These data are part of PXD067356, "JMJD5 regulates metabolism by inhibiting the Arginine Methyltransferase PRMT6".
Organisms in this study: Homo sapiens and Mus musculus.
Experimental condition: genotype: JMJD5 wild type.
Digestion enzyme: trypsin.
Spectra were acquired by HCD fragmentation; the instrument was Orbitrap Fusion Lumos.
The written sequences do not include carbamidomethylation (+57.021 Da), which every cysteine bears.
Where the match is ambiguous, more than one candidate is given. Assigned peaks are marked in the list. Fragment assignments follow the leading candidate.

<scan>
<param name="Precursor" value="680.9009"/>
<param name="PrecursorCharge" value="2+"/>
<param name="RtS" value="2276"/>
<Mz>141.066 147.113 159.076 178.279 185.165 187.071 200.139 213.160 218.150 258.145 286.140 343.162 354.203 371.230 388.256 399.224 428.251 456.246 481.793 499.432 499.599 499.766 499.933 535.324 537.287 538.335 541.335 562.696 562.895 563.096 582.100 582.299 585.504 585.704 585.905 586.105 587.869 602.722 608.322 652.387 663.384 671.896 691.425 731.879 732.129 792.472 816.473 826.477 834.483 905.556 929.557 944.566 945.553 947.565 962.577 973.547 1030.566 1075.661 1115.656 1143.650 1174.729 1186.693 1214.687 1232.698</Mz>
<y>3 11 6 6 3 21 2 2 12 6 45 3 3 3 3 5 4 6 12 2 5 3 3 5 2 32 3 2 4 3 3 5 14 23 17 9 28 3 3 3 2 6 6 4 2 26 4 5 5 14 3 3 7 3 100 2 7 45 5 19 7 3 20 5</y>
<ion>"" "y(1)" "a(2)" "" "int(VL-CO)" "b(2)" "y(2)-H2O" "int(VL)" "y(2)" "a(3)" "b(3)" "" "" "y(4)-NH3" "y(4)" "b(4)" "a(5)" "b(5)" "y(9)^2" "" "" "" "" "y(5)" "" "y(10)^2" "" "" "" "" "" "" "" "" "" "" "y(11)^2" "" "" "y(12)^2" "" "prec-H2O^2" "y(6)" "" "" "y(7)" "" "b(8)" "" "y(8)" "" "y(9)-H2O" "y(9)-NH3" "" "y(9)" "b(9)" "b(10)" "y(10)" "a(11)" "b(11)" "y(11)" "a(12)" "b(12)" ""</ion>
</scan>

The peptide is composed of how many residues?
13 residues.

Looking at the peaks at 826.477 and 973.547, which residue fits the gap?
It works out to 147.070, which fits phenylalanine (F) (residue mass 147.068).

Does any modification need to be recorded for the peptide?
No modifications to list.

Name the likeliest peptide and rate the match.
GEVLGITRFGLAK
P(correct): 0.99

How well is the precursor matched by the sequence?
Theory gives m/z 680.9010; the error is then -0.1 ppm.